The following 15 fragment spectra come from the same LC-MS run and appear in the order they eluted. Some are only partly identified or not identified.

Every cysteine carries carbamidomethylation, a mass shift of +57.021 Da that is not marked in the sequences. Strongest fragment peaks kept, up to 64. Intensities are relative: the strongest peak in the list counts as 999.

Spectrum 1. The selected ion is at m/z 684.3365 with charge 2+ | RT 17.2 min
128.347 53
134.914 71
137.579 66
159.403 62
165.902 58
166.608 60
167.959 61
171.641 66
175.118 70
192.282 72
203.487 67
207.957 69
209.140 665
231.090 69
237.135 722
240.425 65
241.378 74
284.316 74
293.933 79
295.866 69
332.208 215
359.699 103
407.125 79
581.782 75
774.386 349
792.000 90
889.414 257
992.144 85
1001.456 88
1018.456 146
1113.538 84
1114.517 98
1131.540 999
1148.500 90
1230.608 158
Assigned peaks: 175.118 = y1; 774.386 = y7; 889.414 = y8; 1018.456 = y9; 1131.540 = y10; 1230.608 = y11; 237.135 = b2; 1113.538 = y10-18; 1114.517 = y10-17; 332.208 = b3-18; 209.140 = a2
Proposed sequence: HVLEN(+0.98)GNQKGDR (prob. 98%)
Error: -0.4 ppm
Explained intensity: 68%
Bond coverage: 6 of 11
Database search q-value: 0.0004
Species: Flavobacterium johnsoniae

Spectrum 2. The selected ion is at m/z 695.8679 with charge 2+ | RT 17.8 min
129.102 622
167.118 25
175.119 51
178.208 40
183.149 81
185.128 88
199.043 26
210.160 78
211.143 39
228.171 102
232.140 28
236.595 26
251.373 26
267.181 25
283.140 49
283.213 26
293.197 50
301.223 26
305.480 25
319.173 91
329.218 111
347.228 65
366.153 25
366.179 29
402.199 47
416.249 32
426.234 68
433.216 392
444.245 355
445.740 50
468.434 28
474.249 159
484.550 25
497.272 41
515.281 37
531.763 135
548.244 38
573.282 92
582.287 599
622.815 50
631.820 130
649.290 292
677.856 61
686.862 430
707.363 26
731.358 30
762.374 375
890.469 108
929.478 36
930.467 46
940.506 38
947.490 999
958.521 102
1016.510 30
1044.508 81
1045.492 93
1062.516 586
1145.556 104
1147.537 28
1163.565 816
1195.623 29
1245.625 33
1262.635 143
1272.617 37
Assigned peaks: 175.119 = y1; 232.140 = y2; 319.173 = y3; 433.216 = y4; 548.244 = y5; 649.290 = y6; 762.374 = y7; 890.469 = y8; 445.740 = y8^2; 947.490 = y9; 474.249 = y9^2; 1062.516 = y10; 531.763 = y10^2; 1163.565 = y11; 582.287 = y11^2; 1262.635 = y12; 631.820 = y12^2; 228.171 = b2; 329.218 = b3; 444.245 = b4; 958.521 = b9; 929.478 = y9-18; 930.467 = y9-17; 1044.508 = y10-18; 1045.492 = y10-17; 1145.556 = y11-18; 573.282 = y11-18^2; 622.815 = y12-18^2; 210.160 = b2-18; 211.143 = b2-17; 426.234 = b4-18; 940.506 = b9-18; 301.223 = a3; 416.249 = a4; 686.862 = prec-18^2; 402.199 = internal TN(+0.98)GK
Proposed sequence: KVTN(+0.98)GKLTDNSGR (prob. 99%)
Error: +0.0 ppm
Explained intensity: 81%
Bond coverage: 12 of 12
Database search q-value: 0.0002
Species: Flavobacterium johnsoniae

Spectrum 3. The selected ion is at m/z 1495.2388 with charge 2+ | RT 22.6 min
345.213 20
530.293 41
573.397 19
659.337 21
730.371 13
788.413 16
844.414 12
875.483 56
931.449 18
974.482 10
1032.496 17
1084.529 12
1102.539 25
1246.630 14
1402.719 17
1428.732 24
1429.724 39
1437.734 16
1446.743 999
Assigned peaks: -
Proposed sequence: no peptide assigned

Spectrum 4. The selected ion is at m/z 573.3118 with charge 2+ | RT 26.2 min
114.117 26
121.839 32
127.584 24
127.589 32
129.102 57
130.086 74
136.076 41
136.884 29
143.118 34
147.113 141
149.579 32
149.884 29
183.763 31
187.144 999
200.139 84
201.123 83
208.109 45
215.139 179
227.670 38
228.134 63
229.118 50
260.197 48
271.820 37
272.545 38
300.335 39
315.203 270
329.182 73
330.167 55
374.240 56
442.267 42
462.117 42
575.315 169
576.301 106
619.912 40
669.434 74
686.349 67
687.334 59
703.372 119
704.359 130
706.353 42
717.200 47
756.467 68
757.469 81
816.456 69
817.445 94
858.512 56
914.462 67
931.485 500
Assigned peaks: 147.113 = y1; 260.197 = y2; 374.240 = y3; 576.301 = y5; 704.359 = y6; 817.445 = y7; 931.485 = y8; 215.139 = b2; 329.182 = b3; 442.267 = b4; 129.102 = y1-18; 130.086 = y1-17; 686.349 = y6-18; 687.334 = y6-17; 914.462 = y8-17; 187.144 = a2; 200.139 = internal LN-28; 228.134 = internal LN
Proposed sequence: TLNLQSN(+0.98)NIK (prob. 80%); alternatively TLNLQ(+0.98)SNNIK (prob. 15%)
Species: Flavobacterium johnsoniae

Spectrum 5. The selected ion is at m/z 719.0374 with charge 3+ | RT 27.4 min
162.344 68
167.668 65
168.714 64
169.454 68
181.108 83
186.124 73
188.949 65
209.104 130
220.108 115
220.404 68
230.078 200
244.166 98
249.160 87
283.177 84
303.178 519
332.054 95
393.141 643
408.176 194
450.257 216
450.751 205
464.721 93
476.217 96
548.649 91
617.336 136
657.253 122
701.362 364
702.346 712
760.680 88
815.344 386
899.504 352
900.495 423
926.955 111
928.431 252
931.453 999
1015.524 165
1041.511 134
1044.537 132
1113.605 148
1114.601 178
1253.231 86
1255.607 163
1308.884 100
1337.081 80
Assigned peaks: 303.178 = y2; 900.495 = y8; 450.751 = y8^2; 1015.524 = y9; 1114.601 = y10; 209.104 = b2; 815.344 = b7; 408.176 = b7^2; 928.431 = b8; 464.721 = b8^2; 1041.511 = b9; 1255.607 = b11; 926.955 = b17^2; 181.108 = a2; 283.177 = internal PGK
Proposed sequence: HASYQNNLLVDPGKVTN(+0.98)QR (prob. 65%); alternatively HASYQNNLLVDPGKVTNQR picked at isotope +1 (prob. 15%)

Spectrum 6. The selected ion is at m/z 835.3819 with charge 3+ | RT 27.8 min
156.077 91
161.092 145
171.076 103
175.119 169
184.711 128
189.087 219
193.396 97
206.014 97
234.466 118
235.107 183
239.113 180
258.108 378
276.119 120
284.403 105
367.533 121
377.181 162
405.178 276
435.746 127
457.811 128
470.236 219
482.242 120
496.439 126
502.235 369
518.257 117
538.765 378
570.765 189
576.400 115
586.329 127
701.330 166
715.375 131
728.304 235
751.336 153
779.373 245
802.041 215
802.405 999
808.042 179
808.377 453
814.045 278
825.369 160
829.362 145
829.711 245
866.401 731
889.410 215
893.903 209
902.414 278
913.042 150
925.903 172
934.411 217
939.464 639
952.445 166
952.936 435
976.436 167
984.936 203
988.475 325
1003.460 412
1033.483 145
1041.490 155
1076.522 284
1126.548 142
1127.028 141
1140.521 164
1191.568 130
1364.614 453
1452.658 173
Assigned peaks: 175.119 = y1; 779.373 = y6; 866.401 = y7; 1003.460 = y8; 502.235 = y8^2; 1140.521 = y9; 570.765 = y9^2; 808.377 = y13^2; 934.411 = y15^2; 984.936 = y16^2; 189.087 = b2; 276.119 = b3; 889.410 = b8; 988.475 = b9; 1364.614 = b12; 751.336 = b13^2; 586.329 = y5-64; 715.375 = y6-64; 802.405 = y7-64; 939.464 = y8-64; 470.236 = y8-64^2; 1076.522 = y9-64; 538.765 = y9-64^2; 1452.658 = y12-64; 902.414 = y15-64^2; 925.903 = y15-17^2; 952.936 = y16-64^2; 171.076 = b2-18; 258.108 = b3-18; 405.178 = b4-18; 518.257 = b5-18; 161.092 = a2; 814.045 = prec-64^3; 829.711 = prec-17^3; 235.107 = internal SF; 239.113 = internal TH
Proposed sequence: TSSFLTHDVFNN(+0.98)HHSESQLM(+15.99)R (prob. 70%); alternatively TSSFLTHDVFN(+0.98)NHHSESQLM(+15.99)R (prob. 25%)
Species: Flavobacterium johnsoniae

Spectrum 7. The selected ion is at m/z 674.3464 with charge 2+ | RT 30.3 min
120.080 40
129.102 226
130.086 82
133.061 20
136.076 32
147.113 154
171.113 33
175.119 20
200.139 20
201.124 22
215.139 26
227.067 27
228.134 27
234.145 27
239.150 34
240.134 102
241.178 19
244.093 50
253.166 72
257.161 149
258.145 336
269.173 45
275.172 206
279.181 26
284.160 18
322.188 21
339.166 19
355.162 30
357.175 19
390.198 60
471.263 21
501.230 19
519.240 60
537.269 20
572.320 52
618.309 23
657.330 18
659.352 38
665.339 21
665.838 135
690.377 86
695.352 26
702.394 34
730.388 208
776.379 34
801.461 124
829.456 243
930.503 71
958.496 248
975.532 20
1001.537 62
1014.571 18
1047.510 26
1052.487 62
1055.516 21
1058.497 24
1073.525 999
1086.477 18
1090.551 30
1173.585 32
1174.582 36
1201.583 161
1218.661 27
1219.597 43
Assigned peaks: 147.113 = y1; 275.172 = y2; 390.198 = y3; 519.240 = y4; 618.309 = y5; 776.379 = y7; 1052.487 = y9; 572.320 = b4; 659.352 = b5; 730.388 = b6; 829.456 = b7; 958.496 = b8; 1073.525 = b9; 537.269 = b9^2; 1201.583 = b10; 129.102 = y1-18; 130.086 = y1-17; 257.161 = y2-18; 258.145 = y2-17; 501.230 = y4-18; 279.181 = b2-17; 1055.516 = b9-18; 702.394 = a6; 801.461 = a7; 930.503 = a8; 1173.585 = a10; 665.339 = prec-18^2; 665.838 = prec-17^2; 171.113 = internal AV; 244.093 = internal DQ; 120.080 = imm(F); 1174.582 = a10+i
Proposed sequence: (+26.02)-LRFESAVEDQK (prob. 85%)
Error: -3.5 ppm
Explained intensity: 80%
Bond coverage: 8 of 10
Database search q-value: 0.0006
Species: Flavobacterium johnsoniae

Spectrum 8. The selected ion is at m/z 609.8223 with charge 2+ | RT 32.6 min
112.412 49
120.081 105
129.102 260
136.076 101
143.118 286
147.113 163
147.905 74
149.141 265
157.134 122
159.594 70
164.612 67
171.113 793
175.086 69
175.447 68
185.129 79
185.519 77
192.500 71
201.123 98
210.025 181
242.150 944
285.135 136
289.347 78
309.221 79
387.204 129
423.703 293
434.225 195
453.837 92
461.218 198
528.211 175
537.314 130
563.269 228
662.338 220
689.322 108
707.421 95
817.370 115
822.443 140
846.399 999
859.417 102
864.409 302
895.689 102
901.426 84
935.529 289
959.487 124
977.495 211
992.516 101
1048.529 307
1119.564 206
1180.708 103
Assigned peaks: 147.113 = y1; 434.225 = y4; 563.269 = y5; 662.338 = y6; 864.409 = y7; 977.495 = y8; 1048.529 = y9; 1119.564 = y10; 171.113 = b2; 242.150 = b3; 129.102 = y1-18; 846.399 = y7-18; 423.703 = y7-18^2; 959.487 = y8-18; 143.118 = a2; 157.134 = internal AL-28; 185.129 = internal AL; 387.204 = internal ALW(+15.99)
Proposed sequence: VAALW(+15.99)VEDATK (prob. 90%)
Error: +0.7 ppm
Explained intensity: 63%
Bond coverage: 8 of 10
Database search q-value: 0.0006
Species: Flavobacterium johnsoniae

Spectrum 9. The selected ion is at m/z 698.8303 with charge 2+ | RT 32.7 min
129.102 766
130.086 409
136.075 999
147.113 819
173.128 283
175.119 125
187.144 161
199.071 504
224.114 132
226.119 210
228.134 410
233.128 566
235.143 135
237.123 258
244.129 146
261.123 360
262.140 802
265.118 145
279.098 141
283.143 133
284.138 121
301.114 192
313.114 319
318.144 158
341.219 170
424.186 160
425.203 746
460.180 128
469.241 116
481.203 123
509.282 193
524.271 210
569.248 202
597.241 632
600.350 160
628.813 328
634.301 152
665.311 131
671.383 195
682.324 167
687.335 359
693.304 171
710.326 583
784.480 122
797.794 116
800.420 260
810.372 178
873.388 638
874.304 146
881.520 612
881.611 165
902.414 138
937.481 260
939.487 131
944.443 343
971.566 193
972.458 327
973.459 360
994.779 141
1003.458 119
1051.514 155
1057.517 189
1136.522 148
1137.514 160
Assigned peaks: 147.113 = y1; 262.140 = y2; 425.203 = y3; 524.271 = y4; 687.335 = y5; 800.420 = y6; 937.481 = y7; 469.241 = y7^2; 1051.514 = y8; 199.071 = b2; 460.180 = b4; 597.241 = b5; 710.326 = b6; 873.388 = b7; 972.458 = b8; 129.102 = y1-18; 130.086 = y1-17; 244.129 = y2-18; 693.304 = b6-17; 318.144 = a3; 569.248 = a5; 279.098 = internal YD; 136.075 = imm(Y); 973.459 = b8+i
Proposed sequence: (+26.02)-DGFNHIYVYDK (prob. 85%)
Error: +0.1 ppm
Explained intensity: 55%
Bond coverage: 9 of 10
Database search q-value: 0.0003
Species: Flavobacterium johnsoniae

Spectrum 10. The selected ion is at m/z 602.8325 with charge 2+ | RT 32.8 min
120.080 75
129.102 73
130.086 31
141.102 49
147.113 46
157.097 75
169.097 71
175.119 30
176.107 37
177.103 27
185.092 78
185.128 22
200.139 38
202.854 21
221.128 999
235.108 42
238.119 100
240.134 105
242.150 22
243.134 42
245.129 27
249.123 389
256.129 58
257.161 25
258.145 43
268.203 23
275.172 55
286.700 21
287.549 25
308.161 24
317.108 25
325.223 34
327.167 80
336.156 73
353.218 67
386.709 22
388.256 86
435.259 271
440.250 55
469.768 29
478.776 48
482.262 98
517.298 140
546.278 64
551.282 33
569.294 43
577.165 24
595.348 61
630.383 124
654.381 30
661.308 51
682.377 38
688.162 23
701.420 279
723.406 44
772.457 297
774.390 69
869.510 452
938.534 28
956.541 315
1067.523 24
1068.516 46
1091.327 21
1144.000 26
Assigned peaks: 147.113 = y1; 275.172 = y2; 388.256 = y3; 517.298 = y4; 630.383 = y5; 701.420 = y6; 772.457 = y7; 869.510 = y8; 435.259 = y8^2; 956.541 = y9; 478.776 = y9^2; 249.123 = b2; 336.156 = b3; 129.102 = y1-18; 130.086 = y1-17; 257.161 = y2-18; 258.145 = y2-17; 938.534 = y9-18; 469.768 = y9-18^2; 221.128 = a2; 308.161 = a3; 141.102 = internal PA-28; 157.097 = internal SP-28; 169.097 = internal PA; 185.092 = internal SP; 185.128 = internal AI; 235.108 = internal FS; 238.119 = internal SPA-18; 240.134 = internal PAA; 242.150 = internal LQ; 243.134 = internal IE; 256.129 = internal SPA; 327.167 = internal SPAA; 353.218 = internal PAAI; 482.262 = internal PAAIE; 595.348 = internal PAAIEL; 120.080 = imm(F)
Proposed sequence: TFSPAAIELQK (prob. 99%)
Error: +0.4 ppm
Explained intensity: 84%
Bond coverage: 9 of 10
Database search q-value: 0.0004
Species: Flavobacterium johnsoniae

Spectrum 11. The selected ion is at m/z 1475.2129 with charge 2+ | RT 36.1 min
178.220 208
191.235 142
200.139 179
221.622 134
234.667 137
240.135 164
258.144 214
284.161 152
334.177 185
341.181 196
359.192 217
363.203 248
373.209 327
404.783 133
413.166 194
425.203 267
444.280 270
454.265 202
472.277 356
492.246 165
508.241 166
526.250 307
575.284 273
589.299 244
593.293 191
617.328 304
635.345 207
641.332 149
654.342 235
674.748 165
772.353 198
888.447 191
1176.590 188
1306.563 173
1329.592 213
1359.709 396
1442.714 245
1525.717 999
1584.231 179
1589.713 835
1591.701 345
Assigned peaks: 425.203 = y3; 772.353 = y6; 1306.563 = y11; 1589.713 = y14; 373.209 = b4; 472.277 = b5; 635.345 = b6; 1359.709 = b13; 508.241 = y4-64; 1329.592 = y12-64; 1525.717 = y14-64; 284.161 = b3-18; 454.265 = b5-18; 617.328 = b6-18; 444.280 = a5; 1442.714 = prec-64^2; 240.135 = internal SAV-18; 258.144 = internal SAV; 334.177 = internal AVY; 341.181 = internal PVSG; 359.192 = internal TSAV; 363.203 = internal YAK; 413.166 = internal PEDA; 526.250 = internal PEDAI; 575.284 = internal PVSGAY
Proposed sequence: LTSAVYAKPEDAIPVSGAYNESLM(+15.99)YDK picked at isotope +1 (prob. 90%)
Explained intensity: 71%
Bond coverage: 7 of 26
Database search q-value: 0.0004
Species: Flavobacterium johnsoniae

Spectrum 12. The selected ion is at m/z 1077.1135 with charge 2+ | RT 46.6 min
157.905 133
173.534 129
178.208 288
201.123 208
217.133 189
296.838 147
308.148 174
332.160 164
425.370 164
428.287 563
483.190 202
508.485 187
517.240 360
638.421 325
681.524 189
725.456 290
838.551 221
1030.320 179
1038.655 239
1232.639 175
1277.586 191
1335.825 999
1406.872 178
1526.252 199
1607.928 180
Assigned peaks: 428.287 = y4; 638.421 = y6; 725.456 = y7; 838.551 = y8; 1038.655 = y10; 1335.825 = y13; 1406.872 = y14; 1607.928 = y16; 201.123 = b2; 332.160 = internal PFS; 517.240 = internal PFSNA
Proposed sequence: TVTPFSNAPTVSIISPLPALK (prob. 90%)
Error: -0.9 ppm
Explained intensity: 59%
Bond coverage: 9 of 20
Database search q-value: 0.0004
Species: Flavobacterium johnsoniae

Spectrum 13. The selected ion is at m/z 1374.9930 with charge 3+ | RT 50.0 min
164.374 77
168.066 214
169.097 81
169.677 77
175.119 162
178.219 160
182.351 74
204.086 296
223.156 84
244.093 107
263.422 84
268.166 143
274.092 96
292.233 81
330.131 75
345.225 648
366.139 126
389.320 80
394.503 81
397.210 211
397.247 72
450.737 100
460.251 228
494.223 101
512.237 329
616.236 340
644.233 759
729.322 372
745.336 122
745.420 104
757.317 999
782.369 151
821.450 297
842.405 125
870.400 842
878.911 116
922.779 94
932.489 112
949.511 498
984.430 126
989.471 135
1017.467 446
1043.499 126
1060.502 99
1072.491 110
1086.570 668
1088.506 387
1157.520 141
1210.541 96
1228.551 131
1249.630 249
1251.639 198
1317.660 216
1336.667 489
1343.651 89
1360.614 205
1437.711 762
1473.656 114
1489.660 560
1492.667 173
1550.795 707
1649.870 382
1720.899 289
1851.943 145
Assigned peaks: 175.119 = y1; 345.225 = y3; 460.251 = y4; 821.450 = y7; 949.511 = y8; 1086.570 = y9; 1249.630 = y10; 1336.667 = y11; 1437.711 = y12; 1550.795 = y13; 1649.870 = y14; 1720.899 = y15; 1851.943 = y16; 644.233 = b5; 757.317 = b6; 870.400 = b7; 1017.467 = b8; 1088.506 = b9; 1360.614 = b12; 1489.660 = b13; 745.336 = b13^2; 878.911 = b16^2; 932.489 = y8-17; 1157.520 = b10-18; 616.236 = a5; 729.322 = a6; 842.405 = a7; 989.471 = a8; 169.097 = internal PA; 244.093 = internal NE; 268.166 = internal PAV; 397.210 = internal EPAV; 512.237 = internal PAVED
Proposed sequence: DFDEHLLFASANEPAVEDAAQMAVLTSYHQTFIDAVR picked at isotope +1 (prob. 95%)
Explained intensity: 76%
Bond coverage: 21 of 36
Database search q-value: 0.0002
Species: Flavobacterium johnsoniae

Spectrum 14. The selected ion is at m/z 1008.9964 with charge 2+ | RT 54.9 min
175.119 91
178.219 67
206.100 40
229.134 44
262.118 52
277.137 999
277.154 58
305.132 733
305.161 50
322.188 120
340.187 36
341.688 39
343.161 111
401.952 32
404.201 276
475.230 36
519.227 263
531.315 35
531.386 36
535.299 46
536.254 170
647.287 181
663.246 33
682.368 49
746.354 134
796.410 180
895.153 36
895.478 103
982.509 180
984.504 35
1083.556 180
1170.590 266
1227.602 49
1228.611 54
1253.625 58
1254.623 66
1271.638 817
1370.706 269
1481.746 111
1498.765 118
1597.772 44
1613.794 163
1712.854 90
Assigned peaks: 175.119 = y1; 322.188 = y2; 535.299 = y4; 682.368 = y5; 796.410 = y6; 895.478 = y7; 982.509 = y8; 1083.556 = y9; 1170.590 = y10; 1271.638 = y11; 1370.706 = y12; 1498.765 = y13; 1613.794 = y14; 1712.854 = y15; 305.132 = b2; 404.201 = b3; 519.227 = b4; 647.287 = b5; 746.354 = b6; 305.161 = y2-17; 1253.625 = y11-18; 1254.623 = y11-17; 1481.746 = y13-17; 277.137 = a2; 262.118 = internal NF; 343.161 = internal VDQ; 475.230 = internal VNFN
Proposed sequence: (+26.02)-FMVDQVTSTSVNFNVFR (prob. 85%)
Error: +0.4 ppm
Explained intensity: 88%
Bond coverage: 14 of 16
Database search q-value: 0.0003
Species: Flavobacterium johnsoniae

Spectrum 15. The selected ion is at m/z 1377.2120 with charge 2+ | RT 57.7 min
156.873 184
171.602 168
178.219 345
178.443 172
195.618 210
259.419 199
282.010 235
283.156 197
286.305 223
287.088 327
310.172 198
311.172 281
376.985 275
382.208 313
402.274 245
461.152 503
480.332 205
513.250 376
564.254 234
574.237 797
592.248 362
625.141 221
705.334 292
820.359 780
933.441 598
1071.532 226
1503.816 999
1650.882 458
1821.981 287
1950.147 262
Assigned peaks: 402.274 = y4; 1503.816 = y15; 1650.882 = y16; 592.248 = b5; 705.334 = b6; 820.359 = b7; 933.441 = b8; 287.088 = b2-18; 461.152 = b4-18; 574.237 = b5-18; 564.254 = a5
Proposed sequence: (+42.01)-MMSSLLDLAVFPGNQGGPLMHIIAAK (prob. 40%)

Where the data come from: This sample is of Flavobacterium johnsoniae UW101 origin. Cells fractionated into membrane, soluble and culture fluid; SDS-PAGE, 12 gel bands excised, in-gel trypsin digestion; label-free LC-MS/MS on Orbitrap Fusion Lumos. Sample details: strain: UW101; extract: SDS-PAGE gel bands, trypsin digest. Proteins were proteolysed with trypsin. Source instrument: Orbitrap Fusion Lumos.